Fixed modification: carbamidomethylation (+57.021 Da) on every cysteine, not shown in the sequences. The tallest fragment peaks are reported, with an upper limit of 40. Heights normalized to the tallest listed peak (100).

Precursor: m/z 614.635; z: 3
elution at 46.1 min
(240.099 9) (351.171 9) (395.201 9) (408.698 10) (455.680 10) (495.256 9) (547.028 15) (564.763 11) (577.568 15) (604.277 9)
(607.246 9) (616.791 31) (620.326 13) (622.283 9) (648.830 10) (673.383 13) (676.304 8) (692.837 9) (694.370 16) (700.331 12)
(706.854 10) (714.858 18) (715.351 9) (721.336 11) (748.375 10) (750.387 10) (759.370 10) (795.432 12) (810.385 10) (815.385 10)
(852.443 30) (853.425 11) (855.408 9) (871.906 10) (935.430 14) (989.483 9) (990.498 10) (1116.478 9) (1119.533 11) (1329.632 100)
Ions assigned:
395.201  y3
694.370  y5
852.443  y7
989.483  y8
495.256  y8++
616.791  y10++
1329.632  y11
714.858  y12++
750.387  y13++
871.906  y16++
715.351  b14-H2O++
Rank 1: VGEGAVPNEHGTWLYGR
Posterior probability: 99%
Mods: none; Chemical formula: C82H120N24O25; Monoisotopic mass: 1840.8856 Da; Intensity explained: 45%; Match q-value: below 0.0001; Residues the ladder does not order: G2-G4, N8-E9, G11-T12, W13-L14, Y15-R17

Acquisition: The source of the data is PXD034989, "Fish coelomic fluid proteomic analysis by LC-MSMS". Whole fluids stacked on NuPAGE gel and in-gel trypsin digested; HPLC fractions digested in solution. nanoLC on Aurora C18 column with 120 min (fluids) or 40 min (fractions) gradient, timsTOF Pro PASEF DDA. Digestion protease: trypsin. For these measurements the instrument was timsTOF Pro.